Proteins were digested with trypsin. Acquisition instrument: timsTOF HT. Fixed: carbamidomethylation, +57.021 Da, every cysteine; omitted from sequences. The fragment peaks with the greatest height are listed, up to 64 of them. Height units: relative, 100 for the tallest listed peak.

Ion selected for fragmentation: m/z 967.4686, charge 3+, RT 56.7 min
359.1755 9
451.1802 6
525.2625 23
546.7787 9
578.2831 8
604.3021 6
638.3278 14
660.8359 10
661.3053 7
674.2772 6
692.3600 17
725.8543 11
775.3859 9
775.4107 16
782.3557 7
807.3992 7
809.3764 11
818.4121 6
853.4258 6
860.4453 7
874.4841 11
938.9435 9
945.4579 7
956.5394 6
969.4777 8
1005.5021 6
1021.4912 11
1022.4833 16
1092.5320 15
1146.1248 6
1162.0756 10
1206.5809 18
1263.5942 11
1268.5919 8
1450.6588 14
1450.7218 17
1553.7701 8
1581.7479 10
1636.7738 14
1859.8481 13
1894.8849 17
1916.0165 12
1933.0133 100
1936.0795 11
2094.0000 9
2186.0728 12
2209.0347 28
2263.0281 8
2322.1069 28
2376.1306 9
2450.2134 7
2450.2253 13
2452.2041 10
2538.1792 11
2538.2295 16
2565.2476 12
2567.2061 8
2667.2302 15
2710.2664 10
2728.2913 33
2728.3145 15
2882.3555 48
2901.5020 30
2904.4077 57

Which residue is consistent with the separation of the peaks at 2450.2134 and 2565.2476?
Between the peaks lies a gap of 115.0342, matching aspartate (D), for which the residue mass is 115.0269.

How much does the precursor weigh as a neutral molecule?
It comes to 2899.384 Da, via (m/z − 1.00728) × 3.

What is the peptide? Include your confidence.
{"TAYDKIN(deam)TNLEGEMLNSMVHLYQSK": 0.90, "TAYDKINTN(deam)LEGEMLNSMVHLYQSK": 0.10}
The doubt is over which residue is modified.

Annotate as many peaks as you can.
| m/z | ion |
|---|---|
| 2728.2913 | y23 |
| 2209.0347 | y19 |
| 2322.1069 | y20 |
| 525.2625 | y4 |
| 1206.5809 | y10 |
| 1450.7218 | y12 |
| 692.3600 | b6 |
| 1022.4833 | b9 |
| 775.4107 | y6 |
| 1092.5320 | y9 |
| 2667.2302 | b23 |
| 1450.6588 | b13 |
| 1636.7738 | y14 |
| 2565.2476 | y22 |
| 725.8543 | y12^2 |
| 874.4841 | y7 |
| 2710.2664 | y23-H2O |
| 2376.1306 | b21 |
| 359.1755 | int. MLN |
| 546.7787 | y9^2 |
| 2094.0000 | y18 |
| 2263.0281 | b20 |
| 807.3992 | b7 |
| 661.3053 | b12^2 |
| 782.3557 | b14-H2O^2 |
| 2450.2134 | y21 |
| 1005.5021 | y8 |
| 451.1802 | b4 |

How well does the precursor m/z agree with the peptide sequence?
Calculated m/z 967.4650 implies an error of +3.7 ppm.

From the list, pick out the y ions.
y4, y6, y7, y8, y9, y10, y12, y14, y18, y19, y20, y21, y22 and y23.

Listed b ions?
b4, b6, b7, b9, b12, b13, b20, b21 and b23.

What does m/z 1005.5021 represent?
mz=1005.5021; ion=y8; description=the last 8 residues (MVHLYQSK), charge 1+